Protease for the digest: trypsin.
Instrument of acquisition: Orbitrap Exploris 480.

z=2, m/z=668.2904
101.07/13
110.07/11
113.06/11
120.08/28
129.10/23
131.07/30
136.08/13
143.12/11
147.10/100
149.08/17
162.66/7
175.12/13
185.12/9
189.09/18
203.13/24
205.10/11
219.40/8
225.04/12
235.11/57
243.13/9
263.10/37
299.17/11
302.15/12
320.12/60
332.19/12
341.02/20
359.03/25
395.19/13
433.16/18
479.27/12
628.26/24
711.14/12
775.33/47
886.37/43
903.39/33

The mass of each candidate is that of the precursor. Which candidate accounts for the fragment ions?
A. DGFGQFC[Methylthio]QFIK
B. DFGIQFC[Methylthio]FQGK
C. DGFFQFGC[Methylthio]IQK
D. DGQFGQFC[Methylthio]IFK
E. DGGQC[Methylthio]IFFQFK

The answer is DFGIQFC[Methylthio]FQGK, option B. Match counts for b and y ions: 1 for A, 6 for B, 1 for C, 0 for D and 0 for E.

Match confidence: 90%
Assigned peaks:
101.07 imm. Q
120.08 imm. F
235.11 a2
263.10 b2
299.17 int(GIQ)
320.12 b3
332.19 y3
628.26 y5
775.33 y6
903.39 y7